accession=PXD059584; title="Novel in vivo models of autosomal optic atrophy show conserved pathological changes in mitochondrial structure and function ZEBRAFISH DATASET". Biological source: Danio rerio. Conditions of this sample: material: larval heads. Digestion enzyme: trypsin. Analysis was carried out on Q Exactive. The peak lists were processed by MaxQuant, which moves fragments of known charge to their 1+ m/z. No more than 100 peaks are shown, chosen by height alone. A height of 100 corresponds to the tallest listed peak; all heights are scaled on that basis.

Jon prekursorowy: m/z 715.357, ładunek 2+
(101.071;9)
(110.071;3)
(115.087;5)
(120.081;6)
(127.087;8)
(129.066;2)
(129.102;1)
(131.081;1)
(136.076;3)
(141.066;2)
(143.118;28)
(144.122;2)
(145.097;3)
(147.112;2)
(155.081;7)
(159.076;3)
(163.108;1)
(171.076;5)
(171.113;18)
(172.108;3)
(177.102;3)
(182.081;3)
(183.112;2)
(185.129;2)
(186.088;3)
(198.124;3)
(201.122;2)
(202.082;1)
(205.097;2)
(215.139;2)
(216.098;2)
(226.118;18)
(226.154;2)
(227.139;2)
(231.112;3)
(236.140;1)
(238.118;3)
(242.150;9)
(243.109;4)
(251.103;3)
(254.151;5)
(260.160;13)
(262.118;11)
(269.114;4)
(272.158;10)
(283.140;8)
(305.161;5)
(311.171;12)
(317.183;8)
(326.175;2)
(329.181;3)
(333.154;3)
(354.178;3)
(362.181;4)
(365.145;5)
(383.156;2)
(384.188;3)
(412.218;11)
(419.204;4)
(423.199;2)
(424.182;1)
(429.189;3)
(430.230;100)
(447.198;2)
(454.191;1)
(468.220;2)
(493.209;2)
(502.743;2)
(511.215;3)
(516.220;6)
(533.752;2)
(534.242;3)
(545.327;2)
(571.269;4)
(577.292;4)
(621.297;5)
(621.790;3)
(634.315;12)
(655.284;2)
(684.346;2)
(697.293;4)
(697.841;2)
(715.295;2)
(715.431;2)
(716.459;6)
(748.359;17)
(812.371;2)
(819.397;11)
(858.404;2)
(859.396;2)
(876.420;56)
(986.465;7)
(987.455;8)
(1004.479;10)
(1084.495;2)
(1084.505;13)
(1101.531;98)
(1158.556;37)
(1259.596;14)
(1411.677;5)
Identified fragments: [(147.112, "y1"), (260.160, "y2"), (317.183, "y3"), (430.230, "y4"), (577.292, "y5"), (634.315, "y6"), (748.359, "y7"), (819.397, "y8"), (876.420, "y9"), (1004.479, "y10"), (502.743, "y10^2+"), (1101.531, "y11"), (1158.556, "y12"), (1259.596, "y13"), (171.113, "b2"), (272.158, "b3"), (329.181, "b4"), (129.102, "y1-18"), (242.150, "y2-18"), (412.218, "y4-18"), (859.396, "y9-17"), (987.455, "y10-17"), (1084.505, "y11-17"), (571.269, "y12-17^2+"), (621.297, "y13-18^2+"), (621.790, "y13-17^2+"), (254.151, "b3-18"), (311.171, "b4-18"), (143.118, "a2"), (127.087, "internal GP-28"), (129.066, "internal GA"), (131.081, "internal TG-28"), (141.066, "internal TG-18"), (155.081, "internal GP"), (159.076, "internal TG"), (171.076, "internal P[+15.9949]G"), (177.102, "internal GF-28"), (186.088, "internal QG"), (198.124, "internal PQ-28"), (205.097, "internal GF"), (215.139, "internal LT"), (226.118, "internal PQ"), (243.109, "internal GAN"), (283.140, "internal GPQ"), (354.178, "internal PQGA"), (384.188, "internal TGPQ"), (468.220, "internal PQGAN"), (101.071, "immonium Q"), (120.081, "immonium F"), (144.122, "a2 isotope")]
Sequence: GLTGPQGANGFP[+15.9949]GP[+15.9949]K
Conf.: 75%
Neutral mass: 1428.699 Da